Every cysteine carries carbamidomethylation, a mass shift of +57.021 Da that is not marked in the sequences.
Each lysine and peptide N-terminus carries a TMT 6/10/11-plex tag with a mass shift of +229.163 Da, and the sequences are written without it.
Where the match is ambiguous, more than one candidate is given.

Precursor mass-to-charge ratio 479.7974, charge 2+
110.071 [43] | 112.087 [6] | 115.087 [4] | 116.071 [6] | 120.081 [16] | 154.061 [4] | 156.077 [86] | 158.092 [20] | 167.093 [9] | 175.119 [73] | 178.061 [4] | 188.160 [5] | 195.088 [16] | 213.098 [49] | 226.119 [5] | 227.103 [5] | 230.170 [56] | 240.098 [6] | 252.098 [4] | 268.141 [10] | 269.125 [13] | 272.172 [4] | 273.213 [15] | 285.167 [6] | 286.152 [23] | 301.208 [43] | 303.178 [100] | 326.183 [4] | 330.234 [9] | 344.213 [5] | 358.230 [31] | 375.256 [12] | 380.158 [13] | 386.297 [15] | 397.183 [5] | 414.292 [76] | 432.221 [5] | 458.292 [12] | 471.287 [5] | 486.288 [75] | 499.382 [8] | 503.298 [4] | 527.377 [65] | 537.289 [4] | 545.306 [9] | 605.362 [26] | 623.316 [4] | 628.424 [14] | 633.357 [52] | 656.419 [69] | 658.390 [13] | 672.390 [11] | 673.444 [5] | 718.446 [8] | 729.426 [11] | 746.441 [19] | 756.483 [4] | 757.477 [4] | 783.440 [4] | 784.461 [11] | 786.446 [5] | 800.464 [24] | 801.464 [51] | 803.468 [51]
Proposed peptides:
#1 ALLEAGR: 50%
#2 LALEAGR: 15%
#3 anything else: 35%
What each peak is under the best match:
- 175.119: y(1)
- 303.178: y(3)
- 432.221: y(4)
- 545.306: y(5)
- 658.390: y(6)
- 301.208: b(1)
- 414.292: b(2)
- 527.377: b(3)
- 656.419: b(4)
- 158.092: y(1)-NH3
- 285.167: y(3)-H2O
- 286.152: y(3)-NH3
- 273.213: a(1)
- 386.297: a(2)
- 499.382: a(3)
- 628.424: a(4)
- 471.287: precursor-NH3²⁺
- 112.087: immonium R-NH3
- 230.170: tag ion

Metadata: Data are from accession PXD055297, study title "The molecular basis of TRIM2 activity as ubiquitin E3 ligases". Species listed for the study: Homo sapiens and Mus musculus. Experimental condition: method: TMT isobaric labelling, high pH reversed-phase fractionation, nanoLC-MS/MS DDA; fraction: fraction 10. Digestion enzyme: trypsin. Peptide fragmentation: HCD.